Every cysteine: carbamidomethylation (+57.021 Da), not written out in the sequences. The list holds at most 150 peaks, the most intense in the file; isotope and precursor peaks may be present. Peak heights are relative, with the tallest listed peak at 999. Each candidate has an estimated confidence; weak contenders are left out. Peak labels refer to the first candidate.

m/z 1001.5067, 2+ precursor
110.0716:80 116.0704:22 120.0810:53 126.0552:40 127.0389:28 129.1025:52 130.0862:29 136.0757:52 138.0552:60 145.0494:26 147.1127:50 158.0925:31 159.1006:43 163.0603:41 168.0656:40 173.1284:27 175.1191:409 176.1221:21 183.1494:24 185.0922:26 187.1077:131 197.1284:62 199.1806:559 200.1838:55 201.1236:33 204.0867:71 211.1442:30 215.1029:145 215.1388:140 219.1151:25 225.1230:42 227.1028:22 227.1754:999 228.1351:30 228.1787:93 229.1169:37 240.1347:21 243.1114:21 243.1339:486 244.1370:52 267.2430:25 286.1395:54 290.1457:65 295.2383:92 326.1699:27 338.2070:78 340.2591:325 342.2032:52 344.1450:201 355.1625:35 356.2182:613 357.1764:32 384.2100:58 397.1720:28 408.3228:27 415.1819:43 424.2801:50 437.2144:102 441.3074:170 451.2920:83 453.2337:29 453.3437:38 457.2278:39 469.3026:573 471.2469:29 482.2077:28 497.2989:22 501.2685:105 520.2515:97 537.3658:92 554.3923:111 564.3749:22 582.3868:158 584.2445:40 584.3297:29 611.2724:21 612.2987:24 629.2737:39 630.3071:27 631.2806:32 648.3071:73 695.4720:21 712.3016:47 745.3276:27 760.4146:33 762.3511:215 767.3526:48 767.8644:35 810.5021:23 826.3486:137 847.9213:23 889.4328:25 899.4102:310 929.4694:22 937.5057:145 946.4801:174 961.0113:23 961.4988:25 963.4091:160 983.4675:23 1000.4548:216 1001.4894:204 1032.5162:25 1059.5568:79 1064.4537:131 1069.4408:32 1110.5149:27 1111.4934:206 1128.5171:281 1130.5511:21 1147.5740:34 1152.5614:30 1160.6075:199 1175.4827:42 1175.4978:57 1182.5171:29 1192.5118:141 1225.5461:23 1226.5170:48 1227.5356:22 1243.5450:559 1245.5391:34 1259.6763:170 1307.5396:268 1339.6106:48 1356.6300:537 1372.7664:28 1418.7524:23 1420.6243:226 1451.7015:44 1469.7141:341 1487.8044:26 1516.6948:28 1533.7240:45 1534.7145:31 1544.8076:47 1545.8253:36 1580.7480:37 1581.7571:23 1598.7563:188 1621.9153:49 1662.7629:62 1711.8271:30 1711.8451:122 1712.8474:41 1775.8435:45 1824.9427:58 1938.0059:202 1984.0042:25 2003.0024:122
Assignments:
227.1754: b(2)
356.2182: int LLE
469.3026: b(4)
1243.5450: y(10)-64
199.1806: a(2)
1356.6300: y(11)-64
175.1191: y(1)
1469.7141: y(12)-64
340.2591: b(3)
899.4102: y(7)-64
1128.5171: y(9)-64
1307.5396: y(10)
1420.6243: y(11)
1000.4548: y(8)-64
762.3511: y(6)-64
1598.7563: y(13)-64
441.3074: a(4)
963.4091: y(7)
582.3868: b(5)
1192.5118: y(9)
826.3486: y(6)
1064.4537: y(8)
1711.8451: y(14)-64
554.3923: a(5)
437.2144: y(3)
520.2515: y(4)-64
228.1787: b(2) iso1
451.2920: b(4)-18
110.0716: imm(H)
338.2070: int LLE-18
648.3071: y(5)-64
290.1457: y(2)
1662.7629: y(13)
200.1838: a(2) iso1
120.0810: imm(F)
342.2032: int LLD
767.3526: y(12)^2
712.3016: y(5)
1533.7240: y(12)
1775.8435: y(14)
1175.4827: y(9)-17
1712.8474: y(14)-64 iso1
584.2445: y(4)
357.1764: int LDQ
1534.7145: y(12) iso1
158.0925: y(1)-17
471.2469: int ELLD
1516.6948: y(12)-17
1418.7524: b(12)
847.9213: b(14)-18^2
810.5021: b(7)
564.3749: b(5)-18
176.1221: y(1) iso1
695.4720: b(6)
Rank 1: LLLELLDQTHNQM[+15.9949]FDR [confident]
Modified residues: oxidation on M13 | Error: -0.1 ppm | Observed mass: 2000.999 Da | Residues the ladder does not order: none

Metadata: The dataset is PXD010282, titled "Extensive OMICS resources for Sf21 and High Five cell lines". Species in the dataset: Spodoptera frugiperda and Trichoplusia ni. Sample conditions: strain: Sf21; material: cells; extract: tryptic peptides, high pH reversed-phase prefractionated; method: MaxQuant Andromeda peak list, HCD FTMS. The sample was digested using trypsin. Peaks come from MaxQuant's processed lists, in which most multiply charged fragments are given as 1+.